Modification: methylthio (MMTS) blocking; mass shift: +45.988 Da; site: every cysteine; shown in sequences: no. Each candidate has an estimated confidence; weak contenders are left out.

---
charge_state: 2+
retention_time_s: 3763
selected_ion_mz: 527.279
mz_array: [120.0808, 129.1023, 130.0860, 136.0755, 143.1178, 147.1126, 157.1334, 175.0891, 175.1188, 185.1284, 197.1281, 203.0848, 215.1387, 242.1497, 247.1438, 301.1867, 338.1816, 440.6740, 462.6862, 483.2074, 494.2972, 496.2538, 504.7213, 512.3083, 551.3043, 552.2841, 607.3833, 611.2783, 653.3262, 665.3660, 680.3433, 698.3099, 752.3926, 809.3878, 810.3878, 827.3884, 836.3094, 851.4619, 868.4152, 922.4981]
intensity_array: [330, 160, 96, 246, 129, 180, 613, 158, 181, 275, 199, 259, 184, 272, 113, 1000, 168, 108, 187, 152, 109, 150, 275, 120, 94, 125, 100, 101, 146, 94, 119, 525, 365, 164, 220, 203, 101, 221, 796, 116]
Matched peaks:
136.0755,imm. Y
175.0891,a2
175.1188,y1
203.0848,b2
338.1816,y2
665.3660,y5
752.3926,y6
851.4619,y7
922.4981,y8
Best match: MAVSIVDYR, probable, 90%
Modifications: none
Share of listed intensity explained: 20%
Species: Rattus norvegicus
Stretches of unproven order: I5-D7

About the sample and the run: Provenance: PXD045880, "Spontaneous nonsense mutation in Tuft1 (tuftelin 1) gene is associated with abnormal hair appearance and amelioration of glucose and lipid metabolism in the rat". The sample was obtained from Rattus norvegicus. Enzymatic digestion was performed using trypsin. Mass spectrometer: Orbitrap Exploris 480. Fragmentation method: HCD.